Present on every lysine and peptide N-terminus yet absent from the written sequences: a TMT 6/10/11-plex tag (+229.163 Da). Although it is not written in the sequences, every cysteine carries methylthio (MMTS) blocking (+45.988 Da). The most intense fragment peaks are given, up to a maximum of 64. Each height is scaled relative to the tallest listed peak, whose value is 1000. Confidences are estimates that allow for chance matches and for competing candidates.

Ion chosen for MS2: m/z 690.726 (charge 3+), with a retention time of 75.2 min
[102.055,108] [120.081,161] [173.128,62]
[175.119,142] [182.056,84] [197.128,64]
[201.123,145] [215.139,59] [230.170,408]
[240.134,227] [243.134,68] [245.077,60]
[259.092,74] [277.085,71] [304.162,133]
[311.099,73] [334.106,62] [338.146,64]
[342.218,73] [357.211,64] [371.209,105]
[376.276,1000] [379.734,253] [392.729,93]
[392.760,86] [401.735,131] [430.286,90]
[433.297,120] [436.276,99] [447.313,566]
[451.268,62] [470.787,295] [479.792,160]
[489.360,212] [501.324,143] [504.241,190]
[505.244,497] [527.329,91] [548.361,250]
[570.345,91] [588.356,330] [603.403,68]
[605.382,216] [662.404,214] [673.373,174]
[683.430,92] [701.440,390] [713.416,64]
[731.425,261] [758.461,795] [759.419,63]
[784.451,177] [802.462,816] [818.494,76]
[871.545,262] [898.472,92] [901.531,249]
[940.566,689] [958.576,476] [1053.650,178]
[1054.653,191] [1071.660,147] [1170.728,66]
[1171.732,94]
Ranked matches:
* SLASLGLSLVAS(+79.97)GGTAK (0.99)
Monoisotopic mass: 2069.1539 Da | Matched intensity: 65% | Bonds covered: 14 of 16 | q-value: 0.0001 | Source protein: Bifunctional purine biosynthesis protein ATIC (Atic, Q9CWJ9) | Residues: 23-39 | Organism: Mus musculus
Peak labels: 173.128 (int. SL-CO) | 201.123 (int. SL) | 230.170 (intact tag) | 376.276 (y1) | 401.735 (y7-H3PO4^2) | 430.286 (b2) | 447.313 (y2) | 451.268 (y8-H3PO4^2) | 501.324 (b3) | 548.361 (y3) | 570.345 (b4-H2O) | 588.356 (b4) | 605.382 (y4) | 662.404 (y5) | 683.430 (b5-H2O) | 701.440 (b5) | 731.425 (y6-H3PO4) | 758.461 (b6) | 802.462 (y7-H3PO4) | 871.545 (b7) | 901.531 (y8-H3PO4) | 940.566 (b8-H2O) | 958.576 (b8) | 1053.650 (b9-H2O) | 1054.653 (b9-H2O isotope) | 1071.660 (b9) | 1170.728 (b10) | 1171.732 (b10 isotope)

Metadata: The sample derives from Mus musculus. Experimental condition: strain: C57BL/6J; material: quadriceps muscle; extract: TiO2 phosphopeptide enrichment (acetyl-lysine flow-through); sex: male; mixed groups: young, aged, aged + Corylin, pooled reference. The protein sample was treated with trypsin for digestion. Instrument = Orbitrap Fusion Lumos.